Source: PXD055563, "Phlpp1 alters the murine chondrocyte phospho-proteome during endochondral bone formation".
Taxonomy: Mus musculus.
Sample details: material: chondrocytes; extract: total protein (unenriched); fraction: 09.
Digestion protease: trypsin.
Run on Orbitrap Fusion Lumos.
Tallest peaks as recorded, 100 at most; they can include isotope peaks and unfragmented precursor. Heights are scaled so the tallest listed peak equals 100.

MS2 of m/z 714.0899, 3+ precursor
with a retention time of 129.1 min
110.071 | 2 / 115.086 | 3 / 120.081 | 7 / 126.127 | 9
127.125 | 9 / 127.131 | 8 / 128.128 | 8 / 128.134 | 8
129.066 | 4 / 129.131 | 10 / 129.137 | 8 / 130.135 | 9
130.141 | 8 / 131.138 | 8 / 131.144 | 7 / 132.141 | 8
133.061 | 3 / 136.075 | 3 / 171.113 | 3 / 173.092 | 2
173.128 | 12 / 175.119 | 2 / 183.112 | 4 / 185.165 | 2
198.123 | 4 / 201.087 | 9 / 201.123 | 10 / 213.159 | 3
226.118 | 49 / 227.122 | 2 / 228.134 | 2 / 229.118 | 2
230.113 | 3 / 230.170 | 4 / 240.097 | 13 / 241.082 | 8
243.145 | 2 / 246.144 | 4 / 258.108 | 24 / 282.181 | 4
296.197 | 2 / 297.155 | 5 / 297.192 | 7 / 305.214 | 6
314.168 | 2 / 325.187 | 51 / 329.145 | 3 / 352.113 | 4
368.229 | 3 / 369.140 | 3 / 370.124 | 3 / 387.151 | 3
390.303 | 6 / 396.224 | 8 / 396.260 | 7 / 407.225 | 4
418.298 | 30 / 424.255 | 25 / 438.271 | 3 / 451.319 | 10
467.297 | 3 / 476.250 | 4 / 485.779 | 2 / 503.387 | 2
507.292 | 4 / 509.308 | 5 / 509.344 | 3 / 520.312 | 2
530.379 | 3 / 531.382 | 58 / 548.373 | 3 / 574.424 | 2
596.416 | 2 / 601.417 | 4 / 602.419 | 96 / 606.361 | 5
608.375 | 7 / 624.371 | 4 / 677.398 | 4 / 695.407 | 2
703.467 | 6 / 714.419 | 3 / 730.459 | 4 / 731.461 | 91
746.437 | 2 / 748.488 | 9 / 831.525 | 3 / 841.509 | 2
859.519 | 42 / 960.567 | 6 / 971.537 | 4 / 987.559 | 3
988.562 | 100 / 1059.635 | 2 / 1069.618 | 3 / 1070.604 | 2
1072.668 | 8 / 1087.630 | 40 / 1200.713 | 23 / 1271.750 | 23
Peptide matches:
  [TMTpro]-LLAEQEVLAPQVVLSLGG [99%]
Formula: C91[13C]7H167N21[15N]2O29
Theoretical neutral mass: 2139.2476 Da
Precursor error: +0.1 ppm
Share of listed intensity explained: 85%
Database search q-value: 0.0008
Organism: Mus musculus
Neutral mass: 2139.248 Da
Residues whose order the peaks leave open: P10-S15, L16-G18
Labelled peaks: reporter at 126.127, reporter at 127.125, reporter at 127.131, reporter at 128.128, reporter at 128.134, reporter at 129.131, reporter at 129.137, reporter at 130.135, reporter at 130.141, reporter at 131.138, reporter at 131.144, reporter at 132.141, int(LG) at 171.113, int(AE-CO) at 173.092, int(LS-CO) at 173.128, int(LS-H2O) at 183.112, int(VL-CO) at 185.165, int(PQ-CO) at 198.123, int(AE) at 201.087, int(LS) at 201.123, int(VL) at 213.159, int(PQ) at 226.118, int(PQ) iso1 at 227.122, y3-H2O at 228.134, int(EV) at 229.118, int(EQ-CO) at 230.113, int(EQ-H2O) at 240.097, y3 at 246.144, int(EQ) at 258.108, int(LAP) at 282.181, int(APQ) at 297.155, intact tag at 305.214, int(LAE) at 314.168, int(PQV) at 325.187, int(AEQ) at 329.145, int(EQE-H2O) at 369.140, int(EQE) at 387.151, a1 at 390.303, int(APQV) at 396.224, b1 at 418.298, int(PQVV) at 424.255, a2 at 503.387, b2 at 531.382, a3 at 574.424, b3 at 602.419, int(PQVVLS) at 624.371, a4 at 703.467, b4 at 731.461, a5 at 831.525, b5-H2O at 841.509, b5 at 859.519, a6 at 960.567, b6-NH3 at 971.537, b6 at 988.562, a7 at 1059.635, b7-H2O at 1069.618, b7-NH3 at 1070.604, b7 at 1087.630, b8 at 1200.713, b9 at 1271.750